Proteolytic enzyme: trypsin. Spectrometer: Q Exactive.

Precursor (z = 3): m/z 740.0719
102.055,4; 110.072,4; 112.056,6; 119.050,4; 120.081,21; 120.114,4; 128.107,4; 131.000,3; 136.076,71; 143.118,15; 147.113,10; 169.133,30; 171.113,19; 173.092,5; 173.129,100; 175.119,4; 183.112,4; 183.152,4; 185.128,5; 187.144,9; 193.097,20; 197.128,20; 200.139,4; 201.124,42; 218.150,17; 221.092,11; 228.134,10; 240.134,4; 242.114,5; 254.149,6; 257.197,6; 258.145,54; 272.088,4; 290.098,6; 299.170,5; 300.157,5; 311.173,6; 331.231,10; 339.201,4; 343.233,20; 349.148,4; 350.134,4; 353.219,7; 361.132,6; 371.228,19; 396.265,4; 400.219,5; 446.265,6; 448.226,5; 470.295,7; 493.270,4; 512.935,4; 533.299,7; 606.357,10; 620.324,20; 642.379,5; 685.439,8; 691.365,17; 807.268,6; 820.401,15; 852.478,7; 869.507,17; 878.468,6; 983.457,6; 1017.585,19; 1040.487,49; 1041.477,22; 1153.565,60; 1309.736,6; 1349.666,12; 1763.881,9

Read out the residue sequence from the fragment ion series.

Converting the precursor at m/z 740.0719 (3+) to neutral mass gives 2217.194 Da.

y fragments, read from the C-terminus, starting with one water and one proton (19.018):
y1 147.113: +128.095 = K
y2 218.150: +71.037 = A
y3 331.231: +113.081 = L/I
y4 446.265: +115.034 = D
y5 533.299: +87.034 = S
y6 620.324: +87.025 = S
y7 691.365: +71.041 = A
y8 820.401: +129.036 = E
y9 983.457: +163.056 = Y
y10 1040.487: +57.030 = G
y11 1153.565: +113.078 = L/I
Intact peptide (MH+) less the final y ion: 1064.64 = a gap, left open

b ions, from the N-terminus, starting at a proton (1.007):
b2 201.124: +200.117 = a gap that may be L/I + S, or T + V (this step gives no order)
b3 258.145: +57.021 = G
b4 371.228: +113.083 = L/I
b5 470.295: +99.067 = V
b7 642.379: +172.084 = a gap that may be A + T (this step gives no order)
b9 869.507: +227.128 = a gap that may be A + R, or L/I + N, or Q + V (this step gives no order)

The complement of y 1153.565 lies 196.14 from b 869.507: a gap that may be P + V (this step gives no order)

Partial sequence: (200.117 Da)GLV(172.084 Da)(227.128 Da)(196.14 Da)LGYEASSDLAK. Read L as L or I.

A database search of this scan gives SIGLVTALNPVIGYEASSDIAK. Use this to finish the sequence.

The gap of 200.117 is SI, calculated 200.116.
The gap of 172.084 is TA, calculated 172.085.
The gap of 227.128 is LN, calculated 227.127.
The gap of 196.14 is PV, calculated 196.121.
Whole peptide: calculated 2217.189 Da, measured 2217.194.

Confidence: almost certain, 99%
Marked peaks:
ion	m/z
a2	173.129
immonium Y	136.076
y11	1153.565
b3	258.145
y10	1040.487
b2	201.124
int(PV-CO)	169.133
y6	620.324
int(PV)	197.128
a4	343.233
int(GY-CO)	193.097
b4	371.228
int(IG)	171.113
b9	869.507
y2	218.150
y7	691.365
y8	820.401
int(IG-CO)	143.118
int(GY)	221.092
int(LN)	228.134
y3	331.231
y1	147.113
b9-NH3	852.478
b4-H2O	353.219
y5	533.299
b5	470.295
int(SSD)	290.098
y9	983.457
y4	446.265
int(NPV)	311.173
int(ASSD)	361.132
b7	642.379
int(TA)	173.092
int(TALN)	400.219
int(ALN)	299.170
int(DIA)	300.157
int(AL)	185.128
y2-H2O	200.139
int(GYE)	350.134
b2-H2O	183.112
immonium E	102.055
int(SSD-H2O)	272.088
b3-H2O	240.134